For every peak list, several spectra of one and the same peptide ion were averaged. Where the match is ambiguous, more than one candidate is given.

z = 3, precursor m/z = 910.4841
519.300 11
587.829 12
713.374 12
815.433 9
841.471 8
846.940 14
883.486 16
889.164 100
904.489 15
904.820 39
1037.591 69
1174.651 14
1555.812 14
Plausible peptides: {"RNM[+15.9949]INVALNNGTLQHPVKGVHTGSR": 0.60}
Peak assignments:
y7 713.37
y8 841.47
y10 1037.59
y10^2 519.30
y11 1174.65
y11^2 587.83
b7 815.43
b14 1555.81
b15^2 846.94
precursor-CH4SO^3 889.16
precursor-H2O^3 904.49
precursor-NH3^3 904.82

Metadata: The sample was prepared from Escherichia coli. The method of fragmentation was HCD.